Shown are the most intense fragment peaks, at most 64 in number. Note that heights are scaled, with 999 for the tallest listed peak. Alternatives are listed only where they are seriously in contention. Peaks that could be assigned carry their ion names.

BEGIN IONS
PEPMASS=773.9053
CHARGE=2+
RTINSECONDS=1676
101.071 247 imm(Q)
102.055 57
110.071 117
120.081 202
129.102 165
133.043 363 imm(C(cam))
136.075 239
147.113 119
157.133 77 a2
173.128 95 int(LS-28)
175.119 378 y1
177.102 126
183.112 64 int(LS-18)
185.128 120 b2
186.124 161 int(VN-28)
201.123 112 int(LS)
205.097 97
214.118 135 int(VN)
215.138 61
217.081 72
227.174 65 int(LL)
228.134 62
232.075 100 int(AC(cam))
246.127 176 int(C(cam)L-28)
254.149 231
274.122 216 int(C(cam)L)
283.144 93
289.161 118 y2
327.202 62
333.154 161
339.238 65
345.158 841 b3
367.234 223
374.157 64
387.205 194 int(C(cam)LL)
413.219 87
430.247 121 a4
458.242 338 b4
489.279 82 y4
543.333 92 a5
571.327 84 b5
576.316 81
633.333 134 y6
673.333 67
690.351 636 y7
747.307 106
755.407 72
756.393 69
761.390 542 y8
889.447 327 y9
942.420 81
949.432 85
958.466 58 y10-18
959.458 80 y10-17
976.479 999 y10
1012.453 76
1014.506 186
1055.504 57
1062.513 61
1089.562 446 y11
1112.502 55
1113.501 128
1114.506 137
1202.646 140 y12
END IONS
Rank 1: LAC(cam)LLSQAGGSTVNR
Reliability: 0.99
PTMs: carbamidomethylation on C3 | Elemental formula: C63H111N21O22S | Mass error: +1.8 ppm | Share of listed intensity explained: 68% | Bonds covered: 11 of 14 | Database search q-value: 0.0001 | Measured neutral mass: 1545.796 Da | Residues whose order the peaks leave open: L1-A2, G10-S11, T12-V13

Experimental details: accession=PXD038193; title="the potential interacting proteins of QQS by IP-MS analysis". Biological source: Arabidopsis thaliana. Conditions of this sample: material: anthers; time: flower stage 12-15; genotype: wild type; extract: anti-FLAG immunoprecipitation. For digestion, trypsin was used. MS/MS on LTQ, fragmentation by HCD.